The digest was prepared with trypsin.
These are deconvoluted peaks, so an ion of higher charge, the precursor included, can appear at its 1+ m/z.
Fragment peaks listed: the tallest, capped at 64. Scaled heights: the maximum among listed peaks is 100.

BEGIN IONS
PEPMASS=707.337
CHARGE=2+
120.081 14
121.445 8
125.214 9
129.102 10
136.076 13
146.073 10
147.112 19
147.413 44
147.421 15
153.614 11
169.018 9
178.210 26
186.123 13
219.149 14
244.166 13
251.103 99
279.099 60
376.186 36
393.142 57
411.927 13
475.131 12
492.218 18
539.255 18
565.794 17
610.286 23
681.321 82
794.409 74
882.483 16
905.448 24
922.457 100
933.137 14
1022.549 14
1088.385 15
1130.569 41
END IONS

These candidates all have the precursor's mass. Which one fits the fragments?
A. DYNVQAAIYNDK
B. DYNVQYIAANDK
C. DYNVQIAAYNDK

DYNVQIAAYNDK, choice C. Matching b and y ions: 8 for A, 7 for B and 10 for C.

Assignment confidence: high
Assignments: 129.102: y1-H2O | 136.076: imm(Y) | 147.112: y1 | 251.103: a2 | 279.099: b2 | 376.186: y3 | 393.142: b3 | 492.218: b4 | 539.255: y4 | 610.286: y5 | 681.321: y6 | 794.409: y7 | 905.448: y8-NH3 | 922.457: y8